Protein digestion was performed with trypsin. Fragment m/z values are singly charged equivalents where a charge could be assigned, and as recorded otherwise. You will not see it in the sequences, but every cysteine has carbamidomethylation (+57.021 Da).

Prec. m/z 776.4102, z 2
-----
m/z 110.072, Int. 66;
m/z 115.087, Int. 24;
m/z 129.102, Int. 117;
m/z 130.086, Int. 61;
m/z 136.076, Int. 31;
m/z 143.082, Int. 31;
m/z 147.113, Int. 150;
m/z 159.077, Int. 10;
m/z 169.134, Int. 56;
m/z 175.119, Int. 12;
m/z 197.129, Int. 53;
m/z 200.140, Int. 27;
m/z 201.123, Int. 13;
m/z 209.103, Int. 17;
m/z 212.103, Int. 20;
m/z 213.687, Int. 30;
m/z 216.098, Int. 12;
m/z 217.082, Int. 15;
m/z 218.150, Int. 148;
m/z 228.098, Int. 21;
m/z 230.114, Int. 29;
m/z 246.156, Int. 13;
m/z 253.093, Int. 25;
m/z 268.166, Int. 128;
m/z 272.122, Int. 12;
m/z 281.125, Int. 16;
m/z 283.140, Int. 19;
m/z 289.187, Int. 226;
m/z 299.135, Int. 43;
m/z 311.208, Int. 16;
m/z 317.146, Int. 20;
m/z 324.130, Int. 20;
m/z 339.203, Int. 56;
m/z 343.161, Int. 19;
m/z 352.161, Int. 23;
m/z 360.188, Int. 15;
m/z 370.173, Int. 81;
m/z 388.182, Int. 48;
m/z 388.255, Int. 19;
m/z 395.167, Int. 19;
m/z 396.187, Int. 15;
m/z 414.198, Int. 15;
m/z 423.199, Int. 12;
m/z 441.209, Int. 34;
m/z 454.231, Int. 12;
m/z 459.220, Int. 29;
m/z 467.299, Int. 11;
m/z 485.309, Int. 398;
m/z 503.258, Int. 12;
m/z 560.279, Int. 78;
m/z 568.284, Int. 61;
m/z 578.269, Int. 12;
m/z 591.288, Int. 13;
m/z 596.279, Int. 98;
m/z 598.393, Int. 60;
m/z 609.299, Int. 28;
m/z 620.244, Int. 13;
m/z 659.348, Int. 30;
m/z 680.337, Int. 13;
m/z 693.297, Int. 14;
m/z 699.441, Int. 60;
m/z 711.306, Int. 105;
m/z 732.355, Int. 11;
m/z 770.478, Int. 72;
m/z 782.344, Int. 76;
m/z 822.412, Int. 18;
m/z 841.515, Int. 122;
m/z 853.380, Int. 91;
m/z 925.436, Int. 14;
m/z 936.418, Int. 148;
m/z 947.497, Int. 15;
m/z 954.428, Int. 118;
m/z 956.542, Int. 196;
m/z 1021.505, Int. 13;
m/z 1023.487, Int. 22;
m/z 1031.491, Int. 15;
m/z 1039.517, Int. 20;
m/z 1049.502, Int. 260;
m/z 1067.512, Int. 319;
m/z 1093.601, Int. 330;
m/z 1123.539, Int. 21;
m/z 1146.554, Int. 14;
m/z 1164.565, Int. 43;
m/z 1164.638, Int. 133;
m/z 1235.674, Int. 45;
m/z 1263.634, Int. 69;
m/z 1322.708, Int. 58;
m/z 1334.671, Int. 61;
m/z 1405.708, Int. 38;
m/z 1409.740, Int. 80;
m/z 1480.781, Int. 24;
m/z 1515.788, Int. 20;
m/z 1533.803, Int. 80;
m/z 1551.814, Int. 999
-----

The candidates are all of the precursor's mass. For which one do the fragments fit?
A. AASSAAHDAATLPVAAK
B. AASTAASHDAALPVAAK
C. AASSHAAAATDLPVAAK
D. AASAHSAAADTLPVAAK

The answer is A, AASSAAHDAATLPVAAK. b and y ions that find a matching peak: 31 for A, 17 for B, 21 for C and 21 for D.

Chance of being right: 99%
Peak annotations: y1 147.113, y2 218.150, y3 289.187, y4 388.255, y5 485.309, y6 598.393, y7 699.441, y8 770.478, y9 841.515, y10 956.542, y11 1093.601, y12 1164.638, y13 1235.674, y14 1322.708, y15 1409.740, y16 1480.781, b2 143.082, b3 230.114, b4 317.146, b5 388.182, b6 459.220, b7 596.279, b8 711.306, b9 782.344, b10 853.380, b11 954.428, b12 1067.512, b13 1164.565, b14 1263.634, b15 1334.671, b16 1405.708, y1-H2O 129.102, y1-NH3 130.086, y2-H2O 200.140, y2-NH3 201.123, b3-H2O 212.103, b4-H2O 299.135, b5-H2O 370.173, b6-H2O 441.209, b7-H2O 578.269, b8-H2O 693.297, b11-H2O 936.418, b12-H2O 1049.502, b13-H2O 1146.554, a2 115.087, a5 360.188, a7 568.284, a12 1039.517, parent 1551.814, internal AS 159.077, internal PV-CO 169.134, internal PV 197.129, internal AH 209.103, internal HD 253.093, internal PVA 268.166, internal AHD 324.130, internal PVAA 339.203, internal AAHD 395.167, Imm-H 110.072